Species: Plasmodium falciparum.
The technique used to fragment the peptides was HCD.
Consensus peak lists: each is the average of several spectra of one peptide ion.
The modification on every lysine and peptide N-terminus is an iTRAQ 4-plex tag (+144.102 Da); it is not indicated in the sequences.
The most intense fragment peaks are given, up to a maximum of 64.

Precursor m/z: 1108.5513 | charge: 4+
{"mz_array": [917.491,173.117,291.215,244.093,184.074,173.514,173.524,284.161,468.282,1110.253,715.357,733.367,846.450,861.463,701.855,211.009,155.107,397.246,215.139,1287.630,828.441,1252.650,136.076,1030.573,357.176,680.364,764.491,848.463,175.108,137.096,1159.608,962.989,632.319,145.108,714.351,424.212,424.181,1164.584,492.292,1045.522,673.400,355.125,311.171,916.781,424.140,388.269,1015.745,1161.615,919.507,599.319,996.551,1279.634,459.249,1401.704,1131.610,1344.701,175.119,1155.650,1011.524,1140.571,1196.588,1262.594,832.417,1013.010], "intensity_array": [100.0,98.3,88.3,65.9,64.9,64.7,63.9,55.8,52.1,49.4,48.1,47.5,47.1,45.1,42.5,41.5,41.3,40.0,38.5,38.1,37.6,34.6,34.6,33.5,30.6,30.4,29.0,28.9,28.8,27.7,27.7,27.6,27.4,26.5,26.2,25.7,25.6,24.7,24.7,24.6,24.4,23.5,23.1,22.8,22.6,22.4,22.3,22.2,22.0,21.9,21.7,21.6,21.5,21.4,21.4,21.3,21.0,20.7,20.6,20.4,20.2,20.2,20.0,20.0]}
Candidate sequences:
1) MINETIAIENEVENLTM(ox)STLTYEEEFAYLDKSNK - 90%
Formula: C185[13C]9H308N43[15N]3O67S2; Calculated monoisotopic mass: 4430.1762 Da; Matched intensity: 32%; Bonds covered: 12 of 33; Order taken from the database: M1-E4, N10-L15, T16-L20, T21-A27, Y28-D30, S32-N33
Peak assignments:
Imm-Y: 136.076
cleaved tag: 145.108
y1: 291.215
int(INE): 357.176
y3: 492.292
b4: 632.319
b5-H2O: 715.357
b5: 733.367
y4: 764.491
b6-H2O: 828.441
b6: 846.450
b7: 917.491
y14^2: 1013.010
b8: 1030.573
a9: 1131.610
y7: 1155.650
b9: 1159.608
y19^2: 1287.630